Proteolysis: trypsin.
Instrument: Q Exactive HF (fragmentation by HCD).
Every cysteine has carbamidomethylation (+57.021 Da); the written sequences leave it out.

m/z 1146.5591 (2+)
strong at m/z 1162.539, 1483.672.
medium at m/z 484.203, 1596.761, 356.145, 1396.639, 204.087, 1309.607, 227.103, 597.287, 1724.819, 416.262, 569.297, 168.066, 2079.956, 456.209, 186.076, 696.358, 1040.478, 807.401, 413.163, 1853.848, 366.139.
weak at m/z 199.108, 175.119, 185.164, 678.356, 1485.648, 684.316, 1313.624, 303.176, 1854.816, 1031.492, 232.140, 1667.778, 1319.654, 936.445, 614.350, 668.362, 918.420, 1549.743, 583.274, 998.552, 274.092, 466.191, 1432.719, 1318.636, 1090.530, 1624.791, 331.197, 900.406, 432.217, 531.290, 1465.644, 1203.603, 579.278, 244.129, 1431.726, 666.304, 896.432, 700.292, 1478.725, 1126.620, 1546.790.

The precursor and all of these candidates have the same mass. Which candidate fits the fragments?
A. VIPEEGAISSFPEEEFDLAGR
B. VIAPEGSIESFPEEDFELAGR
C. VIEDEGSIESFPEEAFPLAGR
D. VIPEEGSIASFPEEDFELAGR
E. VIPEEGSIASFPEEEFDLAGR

A. Matching the b and y ions to the spectrum gives 19 for A, 11 for B, 6 for C, 14 for D and 16 for E.

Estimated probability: 99%
Fragment matches:
mz,ion
175.119,y_1
185.164,a_2
199.108,int(PE-28)
227.103,int(PE)
232.140,y_2
303.176,y_3
356.145,int(PEE)
416.262,y_4
484.203,int(PEEGA)
531.290,y_5
597.287,int(PEEGAI)
668.362,a_7
678.356,y_6
696.358,b_7
807.401,y_7
936.445,y_8
1040.478,y_19^2
1162.539,y_10
1309.607,y_11
1396.639,y_12
1465.644,y_13-18
1483.672,y_13
1596.761,y_14
1667.778,y_15
1724.819,y_16
1853.848,y_17
2079.956,y_19